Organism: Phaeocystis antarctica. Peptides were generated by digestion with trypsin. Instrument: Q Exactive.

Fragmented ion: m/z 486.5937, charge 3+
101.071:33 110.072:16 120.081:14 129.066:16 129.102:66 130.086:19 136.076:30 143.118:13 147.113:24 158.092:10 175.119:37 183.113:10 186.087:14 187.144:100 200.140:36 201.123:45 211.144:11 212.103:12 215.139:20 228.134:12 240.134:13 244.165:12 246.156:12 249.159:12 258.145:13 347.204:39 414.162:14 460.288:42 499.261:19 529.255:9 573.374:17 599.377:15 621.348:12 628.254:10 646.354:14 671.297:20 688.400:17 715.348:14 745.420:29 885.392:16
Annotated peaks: 460.288 [y4], 347.204 [y3], 175.119 [y1], 671.297 [b6], 573.374 [y5], 688.400 [y6], 885.392 [b8], 414.162 [internal PNSD], 258.145 [b2], 240.134 [b2-H2O], 246.156 [y2], 158.092 [y1-NH3], 628.254 [internal PNSDVD]
Top candidate: KEPNSDVDIITAR, probability 99%
Chemical formula: C61H104N18O23
Monoisotopic mass: 1456.7522 Da
Mass error: +4.9 ppm
Bond coverage: 8 of 12
Protein: Large ribosomal subunit protein uL2m (rpl2, G9FI66)
Position in protein: 70-82
Measured neutral mass: 1456.759 Da
Order not fixed by the main ion series: K1-E2, P3-D6